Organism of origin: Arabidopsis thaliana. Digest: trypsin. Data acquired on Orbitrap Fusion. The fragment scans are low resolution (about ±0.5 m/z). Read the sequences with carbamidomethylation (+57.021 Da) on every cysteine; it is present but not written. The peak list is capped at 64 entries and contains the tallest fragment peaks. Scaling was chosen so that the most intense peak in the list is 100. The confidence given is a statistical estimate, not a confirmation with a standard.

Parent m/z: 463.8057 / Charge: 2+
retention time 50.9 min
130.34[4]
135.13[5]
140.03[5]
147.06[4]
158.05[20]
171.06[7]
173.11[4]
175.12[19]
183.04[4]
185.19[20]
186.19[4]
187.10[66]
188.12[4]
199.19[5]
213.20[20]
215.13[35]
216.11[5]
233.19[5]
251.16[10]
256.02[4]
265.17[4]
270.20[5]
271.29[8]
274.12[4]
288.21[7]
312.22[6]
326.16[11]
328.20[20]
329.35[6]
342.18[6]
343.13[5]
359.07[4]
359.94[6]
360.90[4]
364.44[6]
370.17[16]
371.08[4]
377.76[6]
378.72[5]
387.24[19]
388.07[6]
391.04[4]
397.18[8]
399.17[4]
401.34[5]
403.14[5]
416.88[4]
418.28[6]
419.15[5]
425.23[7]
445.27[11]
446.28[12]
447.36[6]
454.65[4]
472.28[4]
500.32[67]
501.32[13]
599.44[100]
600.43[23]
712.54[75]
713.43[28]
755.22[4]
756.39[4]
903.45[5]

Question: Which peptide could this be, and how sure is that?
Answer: {"DVIVLVIR": "secure, 99%"}

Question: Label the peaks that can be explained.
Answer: 158.05 [y1-NH3]; 175.12 [y1]; 187.10 [a2]; 215.13 [b2]; 251.16 [y4 2+]; 270.20 [y2-H2O]; 288.21 [y2]; 328.20 [b3]; 370.17 [y3-NH3]; 371.08 [y3-NH3 isotope]; 387.24 [y3]; 388.07 [y3 isotope]; 500.32 [y4]; 501.32 [y4 isotope]; 599.44 [y5]; 600.43 [y5 isotope]; 712.54 [y6]; 713.43 [y6 isotope]

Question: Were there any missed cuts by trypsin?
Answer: No missed cleavages.

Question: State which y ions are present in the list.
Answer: y1, y2, y3, y4, y5 and y6.

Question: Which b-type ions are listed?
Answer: b2 and b3.